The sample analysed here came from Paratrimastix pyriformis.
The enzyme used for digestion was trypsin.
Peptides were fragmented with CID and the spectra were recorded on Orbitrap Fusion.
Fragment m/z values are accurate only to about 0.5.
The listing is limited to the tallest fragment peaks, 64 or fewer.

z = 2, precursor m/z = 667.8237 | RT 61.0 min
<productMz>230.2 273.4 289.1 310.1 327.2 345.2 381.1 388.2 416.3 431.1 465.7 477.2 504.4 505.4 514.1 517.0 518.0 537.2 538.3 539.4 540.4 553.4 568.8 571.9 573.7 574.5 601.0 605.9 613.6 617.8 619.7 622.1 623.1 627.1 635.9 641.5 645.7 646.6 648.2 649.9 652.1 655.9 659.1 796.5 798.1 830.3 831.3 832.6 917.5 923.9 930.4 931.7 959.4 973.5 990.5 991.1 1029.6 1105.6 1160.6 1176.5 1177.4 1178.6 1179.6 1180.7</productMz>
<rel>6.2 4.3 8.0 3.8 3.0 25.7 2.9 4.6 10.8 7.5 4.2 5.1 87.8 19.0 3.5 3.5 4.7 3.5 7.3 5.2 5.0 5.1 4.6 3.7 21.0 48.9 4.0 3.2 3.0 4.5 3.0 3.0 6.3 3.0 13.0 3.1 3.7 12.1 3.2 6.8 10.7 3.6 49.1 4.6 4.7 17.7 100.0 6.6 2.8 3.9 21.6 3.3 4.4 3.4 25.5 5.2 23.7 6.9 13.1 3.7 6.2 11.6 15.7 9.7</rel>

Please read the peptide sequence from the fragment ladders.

The precursor's neutral mass is 1333.633 Da, given m/z 667.8237 and charge 2+.

y series, C-terminal end first, starting from the mass of water plus a proton (19.018):
y 504.4: +485.4 = a gap consistent with K(+229.16) + Q
y 830.3: +325.9 = a gap consistent with Y + Y
y 990.5: +160.2 = C(+57.02)
End of the y ladder to MH+: 344.1 = D with the terminal +229.16

b ions, from the N-terminus, starting at a proton (1.007):
b1 345.2: +344.2 = D with the terminal +229.16
b 831.3: +486.1 = a gap consistent with E + K(+229.16)
b 930.4: +99.1 = V
b 1029.6: +99.2 = V
b 1160.6: +131.0 = M
Gap from the last b ion to MH+ - H2O: 156.0 = R

Together the steps give (+229.16)-DC(+57.02){325.9}VVMR, with each open stretch written as its mass.

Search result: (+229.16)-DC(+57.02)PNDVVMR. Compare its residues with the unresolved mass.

325.9: PND, 326.123 by calculation
Its calculated mass is 1333.632 Da, and the precursor gives 1333.633.

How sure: 0.99
Ions assigned: 831.3 is b5 | 504.4 is y4 | 659.1 is p-H2O(2+) | 574.5 is a3 | 345.2 is b1 | 990.5 is y8 | 1029.6 is b7 | 930.4 is b6 | 505.4 is y4 iso1 | 830.3 is y7 | 1160.6 is b8 | 289.1 is y2-NH3 | 477.2 is a2 | 388.2 is y3-NH3 | 310.1 is y5(2+) | 973.5 is y8-NH3